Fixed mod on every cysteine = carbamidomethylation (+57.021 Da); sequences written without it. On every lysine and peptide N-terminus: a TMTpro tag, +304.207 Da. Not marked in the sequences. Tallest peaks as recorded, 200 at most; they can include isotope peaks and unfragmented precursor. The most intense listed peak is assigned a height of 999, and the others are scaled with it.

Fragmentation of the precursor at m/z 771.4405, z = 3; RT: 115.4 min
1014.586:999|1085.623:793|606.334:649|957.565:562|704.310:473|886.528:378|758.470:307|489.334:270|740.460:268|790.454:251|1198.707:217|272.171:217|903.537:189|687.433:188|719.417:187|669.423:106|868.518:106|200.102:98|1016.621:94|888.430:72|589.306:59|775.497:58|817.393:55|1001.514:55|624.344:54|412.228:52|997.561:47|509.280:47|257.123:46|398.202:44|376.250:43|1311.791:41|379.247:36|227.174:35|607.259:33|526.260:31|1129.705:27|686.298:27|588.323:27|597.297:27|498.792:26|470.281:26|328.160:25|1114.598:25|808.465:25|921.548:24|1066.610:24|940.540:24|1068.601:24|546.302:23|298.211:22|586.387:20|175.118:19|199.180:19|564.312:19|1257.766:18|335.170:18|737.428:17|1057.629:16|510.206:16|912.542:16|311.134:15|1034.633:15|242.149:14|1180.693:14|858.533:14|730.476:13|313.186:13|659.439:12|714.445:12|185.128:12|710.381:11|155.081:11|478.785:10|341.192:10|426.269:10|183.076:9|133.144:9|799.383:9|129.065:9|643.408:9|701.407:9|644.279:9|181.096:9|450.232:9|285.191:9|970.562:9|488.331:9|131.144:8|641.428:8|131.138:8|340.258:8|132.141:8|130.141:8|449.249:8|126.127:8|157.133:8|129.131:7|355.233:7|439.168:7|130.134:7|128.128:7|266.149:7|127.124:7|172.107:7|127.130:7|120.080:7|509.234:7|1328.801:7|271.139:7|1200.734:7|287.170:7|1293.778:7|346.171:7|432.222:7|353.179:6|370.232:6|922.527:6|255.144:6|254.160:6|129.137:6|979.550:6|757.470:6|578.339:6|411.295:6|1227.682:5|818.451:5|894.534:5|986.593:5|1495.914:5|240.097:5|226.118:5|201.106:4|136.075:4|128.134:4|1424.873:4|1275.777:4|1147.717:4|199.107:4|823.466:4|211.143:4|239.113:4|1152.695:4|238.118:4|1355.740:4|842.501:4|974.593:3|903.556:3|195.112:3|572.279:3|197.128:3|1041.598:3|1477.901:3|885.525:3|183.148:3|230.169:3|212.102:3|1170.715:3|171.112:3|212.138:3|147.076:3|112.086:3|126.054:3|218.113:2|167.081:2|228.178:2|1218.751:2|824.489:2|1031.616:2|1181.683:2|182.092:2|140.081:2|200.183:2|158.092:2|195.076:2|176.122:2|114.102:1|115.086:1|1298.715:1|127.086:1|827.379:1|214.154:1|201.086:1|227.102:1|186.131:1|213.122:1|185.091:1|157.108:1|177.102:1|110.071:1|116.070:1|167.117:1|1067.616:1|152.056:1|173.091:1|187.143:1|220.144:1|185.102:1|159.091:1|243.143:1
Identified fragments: 175.118 is y1, 272.171 is y2, 439.168 is y3, 510.206 is y4, 607.259 is y5, 704.310 is y6, 817.393 is y7, 888.430 is y8, 1001.514 is y9, 1114.598 is y10, 1227.682 is y11, 1298.715 is y12, 1355.740 is y13, 376.250 is b1, 489.334 is b2, 586.387 is b3, 687.433 is b4, 758.470 is b5, 886.528 is b6, 957.565 is b7, 1014.586 is b8, 1085.623 is b9, 1198.707 is b10, 1311.791 is b11, 1424.873 is b12, 1495.914 is b13, 157.108 is y1-H2O, 158.092 is y1-NH3, 254.160 is y2-H2O, 255.144 is y2-NH3, 341.192 is y3-H3PO4, 412.228 is y4-H3PO4, 509.280 is y5-H3PO4, 606.334 is y6-H3PO4, 686.298 is y6-H2O, 719.417 is y7-H3PO4, 799.383 is y7-H2O, 790.454 is y8-H3PO4, 903.537 is y9-H3PO4, 1016.621 is y10-H3PO4, 1129.705 is y11-H3PO4, 1200.734 is y12-H3PO4, 1257.766 is y13-H3PO4, 1328.801 is y14-H3PO4, 669.423 is b4-H2O, 740.460 is b5-H2O, 868.518 is b6-H2O, 940.540 is b7-NH3, 997.561 is b8-NH3, 1068.601 is b9-NH3, 1180.693 is b10-H2O, 1293.778 is b11-H2O, 1477.901 is b13-H2O, 659.439 is a4, 730.476 is a5, 858.533 is a6, 986.593 is a8, 1057.629 is a9, 1170.715 is a10, 129.065 is int(AG), 155.081 is int(TA-H2O), 157.133 is int(AL-CO), 167.117 is int(PP-CO), 171.112 is int(PT-CO), 172.107 is int(AQ-CO), 173.091 is int(TA), 181.096 is int(PT-H2O), 183.148 is int(LP-CO), 185.128 is int(AL), 195.112 is int(PP), 199.107 is int(PT), 199.180 is int(LL-CO), 200.102 is int(AQ), 211.143 is int(LP), 227.174 is int(LL), 242.149 is int(GAL), 257.123 is int(QAG), 266.149 is int(PPA), 271.139 is int(AQA), 298.211 is int(ALL), 313.186 is int(AGAL), 328.160 is int(AQAG), 340.258 is int(LLL), 355.233 is int(GALL), 398.202 is int(PTAQ), 411.295 is int(ALLL), 526.260 is int(PTAQAG), 112.086 is R-NH3 immonium, 126.127 is tag reporter, 127.124 is tag reporter, 127.130 is tag reporter, 128.128 is tag reporter, 128.134 is tag reporter, 129.131 is tag reporter, 129.137 is tag reporter, 130.134 is tag reporter, 130.141 is tag reporter, 131.138 is tag reporter, 131.144 is tag reporter, 132.141 is tag reporter, 133.144 is tag reporter, 176.122 is y1 13C, 186.131 is int(AL) 13C, 200.183 is int(LL-CO) 13C, 201.106 is int(AQ) 13C, 228.178 is int(LL) 13C
Best match: ALPTAQAGALLLALPPAS(+79.97)PR
Confidence: very strong
Elemental formula: C96[13C]7H176N25[15N]2O30P; Mass error: +0.3 ppm; Matched intensity: 90%; Cleavages seen: 19 of 19; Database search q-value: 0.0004; Protein: Immunity-related GTPase Q (Irgq, A0ABK0M2S5); Position in protein: 529-548; Organism: Rattus norvegicus; Residues whose order the peaks leave open: none

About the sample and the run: Taxon: Rattus norvegicus. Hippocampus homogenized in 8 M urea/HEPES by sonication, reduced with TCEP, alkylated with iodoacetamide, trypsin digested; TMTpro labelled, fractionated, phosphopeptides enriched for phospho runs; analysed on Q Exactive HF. Conditions of this sample: material: hippocampus; time: young adult (8 weeks old at start); extract: phosphopeptide enrichment; tmt mix: ethanol gavage and water gavage rats; fraction: 10. Digested with trypsin. Measured on Q Exactive HF.